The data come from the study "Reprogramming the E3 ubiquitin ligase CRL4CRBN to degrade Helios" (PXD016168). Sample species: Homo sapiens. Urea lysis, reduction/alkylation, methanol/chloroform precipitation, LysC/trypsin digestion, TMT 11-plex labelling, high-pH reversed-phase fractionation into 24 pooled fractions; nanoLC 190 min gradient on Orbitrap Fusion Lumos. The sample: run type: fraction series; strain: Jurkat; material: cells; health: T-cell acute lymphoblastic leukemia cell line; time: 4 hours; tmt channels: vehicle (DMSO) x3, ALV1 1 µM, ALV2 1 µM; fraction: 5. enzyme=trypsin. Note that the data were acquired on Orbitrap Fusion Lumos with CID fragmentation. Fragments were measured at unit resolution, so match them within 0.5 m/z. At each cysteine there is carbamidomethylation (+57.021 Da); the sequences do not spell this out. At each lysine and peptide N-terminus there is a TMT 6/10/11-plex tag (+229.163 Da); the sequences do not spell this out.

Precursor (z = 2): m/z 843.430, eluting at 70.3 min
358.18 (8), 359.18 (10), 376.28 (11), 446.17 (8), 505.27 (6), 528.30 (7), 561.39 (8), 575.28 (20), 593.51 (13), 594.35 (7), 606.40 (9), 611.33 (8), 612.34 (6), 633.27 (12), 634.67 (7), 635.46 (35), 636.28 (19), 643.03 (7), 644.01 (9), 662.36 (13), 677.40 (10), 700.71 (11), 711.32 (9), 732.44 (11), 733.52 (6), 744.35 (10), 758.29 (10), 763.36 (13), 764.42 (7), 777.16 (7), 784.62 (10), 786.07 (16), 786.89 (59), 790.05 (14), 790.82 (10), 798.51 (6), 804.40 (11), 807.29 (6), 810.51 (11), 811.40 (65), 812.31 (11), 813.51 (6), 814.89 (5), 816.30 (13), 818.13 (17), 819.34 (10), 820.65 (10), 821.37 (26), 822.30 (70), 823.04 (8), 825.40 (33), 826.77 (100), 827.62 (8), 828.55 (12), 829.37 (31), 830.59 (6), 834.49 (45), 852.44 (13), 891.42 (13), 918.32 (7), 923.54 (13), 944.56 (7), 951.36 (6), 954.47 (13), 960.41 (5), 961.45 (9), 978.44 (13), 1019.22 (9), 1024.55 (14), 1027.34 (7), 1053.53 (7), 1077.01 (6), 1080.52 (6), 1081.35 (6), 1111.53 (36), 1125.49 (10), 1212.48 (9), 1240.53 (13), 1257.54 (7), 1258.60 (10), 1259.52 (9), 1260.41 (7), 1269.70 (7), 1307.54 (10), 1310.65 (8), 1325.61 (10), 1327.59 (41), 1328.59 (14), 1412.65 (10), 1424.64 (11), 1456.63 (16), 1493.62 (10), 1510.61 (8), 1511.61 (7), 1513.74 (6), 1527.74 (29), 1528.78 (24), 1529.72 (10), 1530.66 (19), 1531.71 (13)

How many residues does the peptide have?
14 residues in total.

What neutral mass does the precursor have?
A neutral mass of 1684.845 Da follows from (m/z − 1.00728) × 2.

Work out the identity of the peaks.
b1 at 359.18, b2 at 446.17, y5 at 561.39, b3 at 575.28, b4 at 662.36, b5 at 763.36, b5 iso1 at 764.42, b6-H2O at 816.30, y8 at 852.44, b7 at 891.42, y9 at 923.54, b8-H2O at 960.41, b8 at 978.44, y10 at 1024.55, y11 at 1111.53, b9 at 1125.49, b10 at 1212.48, y12 at 1240.53, b11-H2O at 1307.54, y13-NH3 at 1310.65, b11 at 1325.61, y13 at 1327.59, y13 iso1 at 1328.59, b12 at 1412.65, b13-H2O at 1493.62

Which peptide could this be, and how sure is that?
ESESTAGSFSLSVR
Confidence: 99%

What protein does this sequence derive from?
Tyrosine-protein kinase Lck (LCK, P06239), residues 155 to 168.